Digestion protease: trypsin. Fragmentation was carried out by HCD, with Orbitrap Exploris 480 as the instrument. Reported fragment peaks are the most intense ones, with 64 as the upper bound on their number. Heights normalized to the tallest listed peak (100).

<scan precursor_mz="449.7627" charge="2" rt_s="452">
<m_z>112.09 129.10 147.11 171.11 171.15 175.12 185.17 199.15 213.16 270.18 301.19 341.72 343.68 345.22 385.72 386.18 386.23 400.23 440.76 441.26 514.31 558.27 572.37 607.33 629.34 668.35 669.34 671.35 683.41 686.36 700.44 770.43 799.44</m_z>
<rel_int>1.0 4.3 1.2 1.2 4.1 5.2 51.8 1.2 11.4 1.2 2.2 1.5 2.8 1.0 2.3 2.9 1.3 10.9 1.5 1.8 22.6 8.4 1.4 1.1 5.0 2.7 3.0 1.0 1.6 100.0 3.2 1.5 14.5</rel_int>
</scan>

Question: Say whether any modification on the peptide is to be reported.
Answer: None.

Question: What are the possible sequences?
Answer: VIGDGRPGK 99%

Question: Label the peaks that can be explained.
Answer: 112.09 (immonium R-NH3), 129.10 (y1-H2O+), 147.11 (y1+), 171.11 (IG internal), 185.17 (a2+), 213.16 (b2+), 270.18 (b3+), 301.19 (y3+), 343.68 (y7++), 386.18 (GDGR internal), 400.23 (y8++), 514.31 (y5+), 629.34 (y6+), 668.35 (y7-H2O+), 669.34 (y7-NH3+), 686.36 (y7+), 799.44 (y8+)